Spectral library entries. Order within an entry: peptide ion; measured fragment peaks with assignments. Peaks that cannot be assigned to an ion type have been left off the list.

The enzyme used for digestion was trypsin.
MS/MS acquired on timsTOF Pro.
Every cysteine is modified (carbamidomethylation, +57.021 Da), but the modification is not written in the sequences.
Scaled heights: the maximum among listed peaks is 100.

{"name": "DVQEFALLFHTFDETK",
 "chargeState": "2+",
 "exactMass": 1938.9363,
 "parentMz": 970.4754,
 "mass_to_charge": [343.159,472.200,619.272,690.305,734.869,803.388,877.396,1024.469,1137.551,1250.641,1321.666,1468.753,1597.781,1725.846,1939.932],
 "intensity": [1,4,2,5,1,4,2,4,4,1,2,2,2,2,100],
 "ann": ["b(3)","b(4)","b(5)","b(6)","y(12) 2+","b(7)","y(7)","y(8)","y(9)","y(10)","y(11)","y(12)","y(13)","y(14)","precursor"]}
Reliability: almost certain, 99%

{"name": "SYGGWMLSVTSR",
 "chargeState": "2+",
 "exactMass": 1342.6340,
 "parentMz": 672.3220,
 "mass_to_charge": [223.105,233.094,244.106,301.128,346.172,365.142,462.264,523.230,531.281,533.213,549.298,551.220,662.380,682.265,793.417,795.345,979.494,1036.518,1075.521,1093.540],
 "intensity": [14,3,3,8,5,4,19,16,4,12,36,7,64,5,100,3,22,30,3,70],
 "ann": ["a(2)","b(2)-H2O","internal GW","internal GGW","y(3)-NH3","b(4)","y(4)","a(5)","y(5)-H2O","b(5)-H2O","y(5)","b(5)","y(6)","b(6)","y(7)","b(7)","y(8)","y(9)","y(10)-H2O","y(10)"]}
Reliability: almost certain, 99%

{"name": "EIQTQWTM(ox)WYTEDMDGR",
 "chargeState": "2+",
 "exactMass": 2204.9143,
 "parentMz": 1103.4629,
 "mass_to_charge": [371.189,454.226,478.210,582.291,593.232,600.291,722.272,758.380,768.367,786.371,823.321,887.422,986.385,1016.448,1094.448,1172.463,1220.535,1420.554,2205.913],
 "intensity": [4,1,2,2,7,2,9,2,2,6,9,5,4,3,2,4,3,4,100],
 "ann": ["b(3)","b(4)-H2O","y(4)","b(5)-H2O","y(5)","b(5)","y(6)","a(6)","b(6)-H2O","b(6)","y(7)","b(7)","y(8)","b(8)-H2O","precursor-H2O 2+","y(9)","b(9)","y(11)","precursor"]}
Reliability: almost certain, 99%

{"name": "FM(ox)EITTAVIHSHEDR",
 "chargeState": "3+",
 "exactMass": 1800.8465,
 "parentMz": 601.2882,
 "mass_to_charge": [295.109,419.190,537.237,556.243,580.285,582.788,626.242,633.312,643.279,689.856,745.375,754.380,763.318,780.337,893.419,992.473,1063.517,1164.577,1489.740],
 "intensity": [9,13,14,18,8,23,13,51,81,17,12,21,12,100,65,17,13,24,20],
 "ann": ["b(2)","y(3)","b(4)","y(4)","b(10) 2+","y(10) 2+","y(5)-NH3","y(11) 2+","y(5)","y(12) 2+","y(13)-H2O 2+","y(13) 2+","y(6)-NH3","y(6)","y(7)","y(8)","y(9)","y(10)","y(13)-H2O"]}
Reliability: almost certain, 99%